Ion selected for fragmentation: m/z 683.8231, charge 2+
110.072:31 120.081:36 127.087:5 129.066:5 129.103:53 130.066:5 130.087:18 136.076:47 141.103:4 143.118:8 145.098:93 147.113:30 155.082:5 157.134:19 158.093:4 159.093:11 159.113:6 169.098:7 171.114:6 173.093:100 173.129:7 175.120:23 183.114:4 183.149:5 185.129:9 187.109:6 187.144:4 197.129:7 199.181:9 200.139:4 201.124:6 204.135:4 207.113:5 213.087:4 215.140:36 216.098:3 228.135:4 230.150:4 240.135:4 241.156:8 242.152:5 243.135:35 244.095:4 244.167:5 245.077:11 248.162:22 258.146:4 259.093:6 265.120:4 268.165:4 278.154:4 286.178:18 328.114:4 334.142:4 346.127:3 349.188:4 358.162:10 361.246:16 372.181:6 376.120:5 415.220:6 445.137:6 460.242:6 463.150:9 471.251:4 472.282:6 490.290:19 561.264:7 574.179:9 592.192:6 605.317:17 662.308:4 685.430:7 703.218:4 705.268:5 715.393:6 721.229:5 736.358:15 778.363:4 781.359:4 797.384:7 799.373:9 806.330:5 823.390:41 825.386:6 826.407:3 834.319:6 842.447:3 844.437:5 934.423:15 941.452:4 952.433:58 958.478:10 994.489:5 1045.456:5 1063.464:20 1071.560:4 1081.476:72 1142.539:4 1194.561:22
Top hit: TAIEESMDELTK - 0.99
Calculated mass: 1365.6334 Da; Precursor mass error: -1.3 ppm; Explained intensity: 64%; Cleavages seen: 10 of 11; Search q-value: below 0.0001; Neutral mass: 1365.632 Da
Assigned peaks:
- 129.103: y1-H2O+
- 130.087: y1-NH3+
- 145.098: a2+
- 147.113: y1+
- 155.082: b2-H2O+
- 157.134: internal-AI-CO
- 173.093: b2+
- 185.129: internal-AI
- 187.144: internal-LT-CO
- 197.129: internal-LT-H2O
- 215.140: internal-LT
- 230.150: y2-H2O+
- 243.135: internal-IE
- 245.077: internal-DE
- 248.162: y2+
- 259.093: internal-EE
- 268.165: b3-H2O+
- 286.178: b3+
- 328.114: internal-EES-H2O
- 346.127: internal-EES
- 358.162: internal-DEL
- 361.246: y3+
- 372.181: internal-IEE
- 376.120: internal-MDE
- 415.220: b4+
- 463.150: internal-ESMD
- 472.282: y4-H2O+
- 490.290: y4+
- 605.317: y5+
- 736.358: y6+
- 823.390: y7+
- 934.423: y8-H2O+
- 952.433: y8+
- 1063.464: y9-H2O+
- 1081.476: y9+
- 1194.561: y10+
Likely co-fragmented peptide: IGANEPSQLAINENANGLAR, charge 3, m/z 684.69; its peaks: b2+ 171.114, y1+ 175.120, b3+ 242.152, y7+ 715.393, b8+ 797.384, y8+ 844.437, y9+ 958.478, y10+ 1071.560

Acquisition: enzyme=trypsin. Acquired with HCD fragmentation.